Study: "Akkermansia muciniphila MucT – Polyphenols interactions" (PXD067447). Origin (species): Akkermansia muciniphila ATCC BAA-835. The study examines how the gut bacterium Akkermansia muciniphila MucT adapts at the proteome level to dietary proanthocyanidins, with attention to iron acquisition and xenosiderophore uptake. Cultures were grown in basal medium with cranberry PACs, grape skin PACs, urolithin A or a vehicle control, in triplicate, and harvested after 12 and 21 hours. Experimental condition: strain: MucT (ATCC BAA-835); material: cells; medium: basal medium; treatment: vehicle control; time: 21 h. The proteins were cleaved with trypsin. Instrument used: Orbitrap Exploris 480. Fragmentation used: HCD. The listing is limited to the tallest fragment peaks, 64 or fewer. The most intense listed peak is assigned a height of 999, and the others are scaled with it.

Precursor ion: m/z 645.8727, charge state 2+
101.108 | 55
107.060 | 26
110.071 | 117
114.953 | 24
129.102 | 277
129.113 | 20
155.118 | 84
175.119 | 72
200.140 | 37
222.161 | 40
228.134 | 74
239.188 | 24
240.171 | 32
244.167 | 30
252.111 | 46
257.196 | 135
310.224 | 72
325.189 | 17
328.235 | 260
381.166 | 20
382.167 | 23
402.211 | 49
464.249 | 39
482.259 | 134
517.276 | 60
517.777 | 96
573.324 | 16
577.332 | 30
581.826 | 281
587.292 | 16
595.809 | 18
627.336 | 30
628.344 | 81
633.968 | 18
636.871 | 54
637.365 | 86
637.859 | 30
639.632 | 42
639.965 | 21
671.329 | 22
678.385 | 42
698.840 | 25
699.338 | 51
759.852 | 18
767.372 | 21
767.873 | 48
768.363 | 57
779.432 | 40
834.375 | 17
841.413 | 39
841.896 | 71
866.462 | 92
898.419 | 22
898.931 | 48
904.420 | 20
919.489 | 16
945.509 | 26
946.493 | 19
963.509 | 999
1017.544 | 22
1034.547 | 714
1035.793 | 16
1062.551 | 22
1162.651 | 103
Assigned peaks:
101.108 → a1
129.113 → Imm-R
175.119 → y1
200.140 → int KA
239.188 → b2-H2O
240.171 → b2-NH3
257.196 → b2
310.224 → b3-H2O
328.235 → b3
464.249 → y4
482.259 → y9 2+
517.777 → y10 2+
577.332 → y5
581.826 → y11 2+
636.871 → precursor-H2O 2+
637.365 → precursor-NH3 2+
678.385 → y6
779.432 → y7
866.462 → y8
945.509 → y9-H2O
946.493 → y9-NH3
963.509 → y9
1034.547 → y10
1162.651 → y11
Shortlist:
  KKAPSTTITTSR (99%)
Modifications: none | Chemical formula: C54H99N17O19 | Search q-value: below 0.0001 | Source protein: Uncharacterized protein (Amuc_1910, B2UNK8) | Protein positions: 385-396